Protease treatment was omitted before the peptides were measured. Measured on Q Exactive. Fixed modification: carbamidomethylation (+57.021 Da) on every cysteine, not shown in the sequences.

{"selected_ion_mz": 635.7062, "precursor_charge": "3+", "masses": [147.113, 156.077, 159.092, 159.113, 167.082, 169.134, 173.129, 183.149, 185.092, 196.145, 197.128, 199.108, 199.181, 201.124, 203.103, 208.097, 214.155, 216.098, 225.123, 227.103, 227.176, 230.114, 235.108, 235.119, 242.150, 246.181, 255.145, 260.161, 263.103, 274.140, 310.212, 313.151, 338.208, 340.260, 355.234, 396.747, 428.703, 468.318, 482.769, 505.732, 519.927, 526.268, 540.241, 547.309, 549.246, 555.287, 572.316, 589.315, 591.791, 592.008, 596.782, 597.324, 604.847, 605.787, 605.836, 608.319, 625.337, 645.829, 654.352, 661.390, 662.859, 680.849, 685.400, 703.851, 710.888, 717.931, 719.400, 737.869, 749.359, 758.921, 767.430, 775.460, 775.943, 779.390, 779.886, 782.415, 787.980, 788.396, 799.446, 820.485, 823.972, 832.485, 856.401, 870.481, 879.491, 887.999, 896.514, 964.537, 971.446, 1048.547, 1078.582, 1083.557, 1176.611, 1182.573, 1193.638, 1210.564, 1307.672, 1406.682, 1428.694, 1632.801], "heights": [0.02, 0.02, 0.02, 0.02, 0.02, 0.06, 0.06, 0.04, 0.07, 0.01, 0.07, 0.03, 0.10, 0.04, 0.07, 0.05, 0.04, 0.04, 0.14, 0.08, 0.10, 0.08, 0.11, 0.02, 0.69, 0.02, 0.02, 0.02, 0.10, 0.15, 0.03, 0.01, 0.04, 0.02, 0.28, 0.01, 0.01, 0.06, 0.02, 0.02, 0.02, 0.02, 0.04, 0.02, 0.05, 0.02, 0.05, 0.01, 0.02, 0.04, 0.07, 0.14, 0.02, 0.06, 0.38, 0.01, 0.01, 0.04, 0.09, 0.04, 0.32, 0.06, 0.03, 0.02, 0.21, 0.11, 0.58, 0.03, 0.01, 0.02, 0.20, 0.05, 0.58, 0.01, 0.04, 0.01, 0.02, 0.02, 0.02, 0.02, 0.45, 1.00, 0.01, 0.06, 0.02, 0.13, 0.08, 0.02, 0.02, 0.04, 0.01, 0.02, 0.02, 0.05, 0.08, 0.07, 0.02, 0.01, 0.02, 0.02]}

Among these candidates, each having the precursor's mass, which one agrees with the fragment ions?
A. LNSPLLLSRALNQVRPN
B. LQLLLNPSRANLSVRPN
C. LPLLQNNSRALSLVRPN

Option B. For the b and y ions, the match counts are 2 for A, 14 for B and 3 for C.

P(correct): 99%
Marked peaks:
167.082: internal PS-H2O
173.129: internal LS-CO
185.092: internal PS
199.181: internal LL-CO
201.124: internal LS
214.155: a2
225.123: b2-NH3
227.176: internal LL
230.114: y2
242.150: b2
338.208: b3-NH3
340.260: internal LLL
355.234: b3
468.318: b4
555.287: y5-NH3
572.316: y5
597.324: y11-NH3++
605.836: y11++
662.859: y12++
685.400: y6
710.888: y13-NH3++
719.400: y13++
767.430: y14-NH3++
775.943: y14++
782.415: y7-NH3
799.446: y7
823.972: y15-NH3++
832.485: y15++
870.481: y8
887.999: y16-NH3++
896.514: y16++
1193.638: y11-NH3
1307.672: y12-NH3